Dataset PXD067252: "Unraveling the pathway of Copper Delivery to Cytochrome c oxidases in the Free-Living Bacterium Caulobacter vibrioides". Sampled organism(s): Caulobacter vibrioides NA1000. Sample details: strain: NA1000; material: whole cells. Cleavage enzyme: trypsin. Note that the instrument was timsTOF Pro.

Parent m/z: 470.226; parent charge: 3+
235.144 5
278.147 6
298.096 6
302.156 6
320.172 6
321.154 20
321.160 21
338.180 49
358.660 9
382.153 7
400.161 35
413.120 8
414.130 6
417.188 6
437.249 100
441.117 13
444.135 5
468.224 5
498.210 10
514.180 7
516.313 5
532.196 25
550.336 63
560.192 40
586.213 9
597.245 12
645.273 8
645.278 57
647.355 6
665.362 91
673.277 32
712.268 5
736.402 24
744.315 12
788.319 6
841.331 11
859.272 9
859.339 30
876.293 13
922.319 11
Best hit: FDHC(+57.02)LADLVYR [very strong]
Formula: C63H93N17O18S | Precursor neutral mass: 1407.656 Da | Order not shown by the fragments: F1-H3, Y10-R11
Fragment assignments:
  437.249 y3
  665.362 y5
  550.336 y4
  645.278 a5
  338.180 y2
  560.192 b4
  400.161 b3
  673.277 b5
  859.339 b7
  532.196 a4
  736.402 y6
  321.154 y2-NH3
  744.315 b6
  841.331 b7-H2O
  382.153 b3-H2O
  320.172 y2-H2O
  298.096 int(HC(+57.02))
  647.355 y5-H2O